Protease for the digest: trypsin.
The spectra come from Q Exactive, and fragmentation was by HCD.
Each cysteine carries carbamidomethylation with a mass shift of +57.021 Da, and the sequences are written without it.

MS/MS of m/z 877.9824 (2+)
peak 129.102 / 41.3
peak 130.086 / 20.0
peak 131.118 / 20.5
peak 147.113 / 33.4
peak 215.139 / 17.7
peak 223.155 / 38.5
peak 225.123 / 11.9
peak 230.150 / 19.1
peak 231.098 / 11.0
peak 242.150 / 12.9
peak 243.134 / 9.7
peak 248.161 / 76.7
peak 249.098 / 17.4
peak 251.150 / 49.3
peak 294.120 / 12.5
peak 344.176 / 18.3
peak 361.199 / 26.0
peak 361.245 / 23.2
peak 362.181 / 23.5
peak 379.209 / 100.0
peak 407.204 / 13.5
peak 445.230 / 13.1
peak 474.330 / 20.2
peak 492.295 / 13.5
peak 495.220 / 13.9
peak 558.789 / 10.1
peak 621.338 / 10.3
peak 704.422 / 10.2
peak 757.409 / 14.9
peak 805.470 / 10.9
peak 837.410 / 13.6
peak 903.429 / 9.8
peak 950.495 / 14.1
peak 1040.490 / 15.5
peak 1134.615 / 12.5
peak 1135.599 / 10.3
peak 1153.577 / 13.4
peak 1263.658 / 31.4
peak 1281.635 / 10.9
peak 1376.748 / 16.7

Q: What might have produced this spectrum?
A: LQHLEDTLTTELITK [almost certain]

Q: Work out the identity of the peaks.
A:
129.102: y1-18
130.086: y1-17
147.113: y1
215.139: internal-TL
223.155: internal-HL-28
225.123: b2-17
230.150: y2-18
231.098: internal-TE
242.150: b2
243.134: internal-LE
248.161: y2
251.150: internal-HL
361.199: b3-18
361.245: y3
362.181: b3-17
379.209: b3
445.230: internal-LTTE
474.330: y4
492.295: b4
495.220: internal-HLED
621.338: b5
704.422: y6
757.409: y13^2+
805.470: y7
837.410: b7
950.495: b8
1134.615: y10
1263.658: y11
1281.635: b11
1376.748: y12